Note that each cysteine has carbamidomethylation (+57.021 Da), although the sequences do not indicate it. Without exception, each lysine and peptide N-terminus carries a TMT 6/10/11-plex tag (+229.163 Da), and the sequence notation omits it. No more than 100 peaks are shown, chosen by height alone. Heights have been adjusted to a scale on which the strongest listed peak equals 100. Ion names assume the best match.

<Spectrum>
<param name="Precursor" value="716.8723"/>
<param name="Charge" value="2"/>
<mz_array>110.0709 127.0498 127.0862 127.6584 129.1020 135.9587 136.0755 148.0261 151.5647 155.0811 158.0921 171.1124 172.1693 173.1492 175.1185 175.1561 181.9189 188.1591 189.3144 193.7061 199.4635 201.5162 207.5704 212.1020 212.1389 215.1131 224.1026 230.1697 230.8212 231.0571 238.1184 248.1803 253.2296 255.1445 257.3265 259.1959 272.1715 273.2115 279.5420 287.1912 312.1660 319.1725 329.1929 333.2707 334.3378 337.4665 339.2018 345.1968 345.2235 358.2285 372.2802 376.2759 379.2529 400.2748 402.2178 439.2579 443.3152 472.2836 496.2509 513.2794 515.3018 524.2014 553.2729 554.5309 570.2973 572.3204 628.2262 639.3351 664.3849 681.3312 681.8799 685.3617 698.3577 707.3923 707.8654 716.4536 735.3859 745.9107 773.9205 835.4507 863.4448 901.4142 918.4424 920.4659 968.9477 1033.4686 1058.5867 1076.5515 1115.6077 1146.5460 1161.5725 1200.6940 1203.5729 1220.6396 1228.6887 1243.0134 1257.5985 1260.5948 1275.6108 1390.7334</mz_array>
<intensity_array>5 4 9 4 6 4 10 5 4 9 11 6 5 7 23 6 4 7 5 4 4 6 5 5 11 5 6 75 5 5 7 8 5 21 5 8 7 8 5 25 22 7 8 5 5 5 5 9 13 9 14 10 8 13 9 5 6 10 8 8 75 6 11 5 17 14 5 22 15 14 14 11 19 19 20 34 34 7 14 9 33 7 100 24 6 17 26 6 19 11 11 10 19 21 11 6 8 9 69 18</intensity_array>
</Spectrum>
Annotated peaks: none made
Suggested sequence: not identified

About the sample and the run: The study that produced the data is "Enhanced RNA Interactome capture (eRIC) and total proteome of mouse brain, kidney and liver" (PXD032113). Source organism: Mus musculus. The sample: strain: C57BL/6J; genotype: wild type. Peptides were produced with trypsin as the protease. The instrument used was Orbitrap Fusion Lumos.